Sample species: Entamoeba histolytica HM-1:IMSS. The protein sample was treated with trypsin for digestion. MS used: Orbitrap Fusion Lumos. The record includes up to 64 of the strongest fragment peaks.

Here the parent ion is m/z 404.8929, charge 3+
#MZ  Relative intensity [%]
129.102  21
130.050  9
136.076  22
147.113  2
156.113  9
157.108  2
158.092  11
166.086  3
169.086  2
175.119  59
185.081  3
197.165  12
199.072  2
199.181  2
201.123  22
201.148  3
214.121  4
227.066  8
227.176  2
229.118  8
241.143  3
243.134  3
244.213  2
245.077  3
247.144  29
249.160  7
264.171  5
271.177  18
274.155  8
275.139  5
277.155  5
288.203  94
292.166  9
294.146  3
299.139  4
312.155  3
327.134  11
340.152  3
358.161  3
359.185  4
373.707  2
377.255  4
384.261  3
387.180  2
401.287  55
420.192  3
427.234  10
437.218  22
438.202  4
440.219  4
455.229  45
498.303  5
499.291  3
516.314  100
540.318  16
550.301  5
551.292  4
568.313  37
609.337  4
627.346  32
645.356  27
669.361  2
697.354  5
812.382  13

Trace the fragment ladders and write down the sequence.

Charge 3+ and m/z 404.8929 put the neutral mass of the precursor at 1211.657 Da.

Take water plus a proton (19.018) as the start and read the y series from the C-terminus:
y1 175.119: +156.101 = R
y2 288.203: +113.084 = L/I
y3 401.287: +113.084 = L/I
y4 516.314: +115.027 = D
y5 645.356: +129.042 = E
How far from the last y ion to MH+? 567.31 = a gap of unknown composition

From the N-terminus, the b series, with one proton (1.007) as its origin:
b2 292.166: +291.159 = a gap that fits K + Y (order open)
b3 455.229: +163.063 = Y
b4 568.313: +113.084 = L/I
b5 697.354: +129.041 = E
b6 812.382: +115.028 = D
Subtracting water and the last b ion from MH+: 382.27 = a gap of unknown composition

From these steps alone: [291.159]YLEDLLR. Each L may be isoleucine.

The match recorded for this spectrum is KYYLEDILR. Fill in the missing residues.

KY accounts for the 291.159 gap (calc. 291.158).
Its calculated mass is 1211.655 Da, and the precursor gives 1211.657.

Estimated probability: 99%
Peak identities:
* 136.076 = imm(Y)
* 157.108 = y1-18
* 158.092 = y1-17
* 175.119 = y1
* 199.181 = int(IL-28)
* 201.123 = int(DI-28)
* 201.148 = y3^2+
* 227.066 = int(ED-18)
* 227.176 = int(IL)
* 229.118 = int(DI)
* 243.134 = int(LE)
* 245.077 = int(ED)
* 249.160 = int(YL-28)
* 264.171 = a2
* 271.177 = y2-17
* 274.155 = b2-18
* 275.139 = b2-17
* 277.155 = int(YL)
* 288.203 = y2
* 292.166 = b2
* 299.139 = int(YY-28)
* 327.134 = int(YY)
* 340.152 = int(LED-18)
* 358.161 = int(LED)
* 384.261 = y3-17
* 401.287 = y3
* 427.234 = a3
* 437.218 = b3-18
* 438.202 = b3-17
* 440.219 = int(YYL)
* 455.229 = b3
* 498.303 = y4-18
* 499.291 = y4-17
* 516.314 = y4
* 540.318 = a4
* 550.301 = b4-18
* 551.292 = b4-17
* 568.313 = b4
* 627.346 = y5-18
* 645.356 = y5
* 669.361 = a5
* 697.354 = b5
* 812.382 = b6